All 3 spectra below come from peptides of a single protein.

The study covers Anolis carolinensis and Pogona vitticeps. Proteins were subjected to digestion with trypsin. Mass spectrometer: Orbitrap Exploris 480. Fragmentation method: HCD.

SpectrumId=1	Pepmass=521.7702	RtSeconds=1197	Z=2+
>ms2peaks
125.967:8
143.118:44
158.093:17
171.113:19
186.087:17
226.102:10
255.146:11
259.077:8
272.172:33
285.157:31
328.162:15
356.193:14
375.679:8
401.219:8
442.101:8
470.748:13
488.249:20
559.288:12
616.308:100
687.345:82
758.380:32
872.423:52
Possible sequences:
* AVNAAGASEPR (99%)
Assigned peaks:
mz,ion
143.118,a2
158.093,y1-NH3
171.113,b2
186.087,NA internal
255.146,y2-NH3
272.172,y2
285.157,b3
356.193,b4
401.219,y3
488.249,y4
559.288,y5
616.308,y6
687.345,y7
758.380,y8
872.423,y9

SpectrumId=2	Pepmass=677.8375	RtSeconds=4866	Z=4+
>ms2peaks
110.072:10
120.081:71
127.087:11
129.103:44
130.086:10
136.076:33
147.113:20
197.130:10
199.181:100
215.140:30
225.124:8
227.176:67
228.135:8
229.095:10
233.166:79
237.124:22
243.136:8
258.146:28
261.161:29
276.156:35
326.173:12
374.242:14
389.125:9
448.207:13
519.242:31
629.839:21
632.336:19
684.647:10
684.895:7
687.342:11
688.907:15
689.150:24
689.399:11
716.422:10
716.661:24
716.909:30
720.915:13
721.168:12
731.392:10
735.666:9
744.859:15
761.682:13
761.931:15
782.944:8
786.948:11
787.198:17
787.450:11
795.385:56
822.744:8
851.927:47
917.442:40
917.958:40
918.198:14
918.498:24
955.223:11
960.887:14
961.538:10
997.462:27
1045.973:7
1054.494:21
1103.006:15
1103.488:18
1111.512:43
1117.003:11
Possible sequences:
* ILFINNC[+57.0215]MLTDDARYHVIAGDEK (99%)
Assigned peaks:
mz,ion
110.072,immonium H
120.081,immonium F
129.103,y1-H2O
130.086,y1-NH3
136.076,immonium Y
147.113,y1
197.130,LT-H2O internal
199.181,a2
215.140,LT internal
227.176,b2
228.135,IN internal
229.095,NN internal
233.166,LF-CO internal
258.146,y2-H2O
261.161,LF internal
276.156,y2
374.242,b3
389.125,NNC[+57.0215] internal
448.207,y4
519.242,y5
629.839,y11^2
632.336,y6
687.342,y12^2
731.392,y7
744.859,y13^2
795.385,y14^2
851.927,y15^2
917.442,y16^2
997.462,y17^2
1045.973,y18-NH3^2
1054.494,y18^2
1103.006,y19-NH3^2
1111.512,y19^2

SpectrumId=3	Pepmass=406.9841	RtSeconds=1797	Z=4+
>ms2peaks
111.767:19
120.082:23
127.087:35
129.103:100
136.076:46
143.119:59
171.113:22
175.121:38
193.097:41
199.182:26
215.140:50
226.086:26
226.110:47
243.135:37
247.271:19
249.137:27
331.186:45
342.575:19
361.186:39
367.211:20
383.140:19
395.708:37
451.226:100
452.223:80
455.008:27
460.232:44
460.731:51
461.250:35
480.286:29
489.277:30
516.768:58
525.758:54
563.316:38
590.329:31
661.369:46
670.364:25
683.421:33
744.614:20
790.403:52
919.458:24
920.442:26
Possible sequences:
* KHTLIIEEATKADR (99%)
Assigned peaks:
mz,ion
175.121,y1
249.137,b2-NH3
331.186,y6^2
361.186,y3
367.211,b3
395.708,y7^2
451.226,y8-H2O^2
460.232,y8^2
460.731,y8^2 M+1
480.286,b4
489.277,y4
516.768,y9^2
590.329,y5
661.369,y6
790.403,y7
919.458,y8

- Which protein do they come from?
  Myosin-binding protein C, slow-type isoform X1 (MYBPC1, A0A6J0U5T7, Pogona vitticeps).

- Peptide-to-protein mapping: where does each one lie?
  ILFINNCMLTDDARYHVIAGDEK (358-380), KHTLIIEEATKADR (447-460), AVNAAGASEPR (884-894).

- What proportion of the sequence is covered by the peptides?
  48 of 1243 residues covered (4%).